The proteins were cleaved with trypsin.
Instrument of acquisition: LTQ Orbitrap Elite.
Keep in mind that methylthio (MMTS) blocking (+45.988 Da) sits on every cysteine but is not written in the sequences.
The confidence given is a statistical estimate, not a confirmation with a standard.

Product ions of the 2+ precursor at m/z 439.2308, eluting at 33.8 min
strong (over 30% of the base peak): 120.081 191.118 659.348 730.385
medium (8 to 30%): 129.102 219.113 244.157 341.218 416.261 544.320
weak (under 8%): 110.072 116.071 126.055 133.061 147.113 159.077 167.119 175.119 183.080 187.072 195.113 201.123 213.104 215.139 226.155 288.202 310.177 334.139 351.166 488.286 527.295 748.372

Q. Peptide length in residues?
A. Length: 8 residues.

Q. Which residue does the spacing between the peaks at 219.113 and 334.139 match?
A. Taking the difference yields 115.026, in agreement with aspartate (D), residue mass 115.027.

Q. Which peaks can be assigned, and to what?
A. [(120.081, "imm. F"), (159.077, "int. AD-CO"), (175.119, "y1"), (187.072, "int. AD"), (191.118, "a2"), (219.113, "b2"), (288.202, "y2"), (334.139, "b3"), (416.261, "y4"), (527.295, "y5-NH3"), (544.320, "y5"), (659.348, "y6"), (730.385, "y7")]

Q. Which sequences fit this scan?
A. FADQGALR (prob. 99%)

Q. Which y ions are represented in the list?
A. y1, y2, y4, y5, y6 and y7.

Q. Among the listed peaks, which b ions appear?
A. b2 and b3.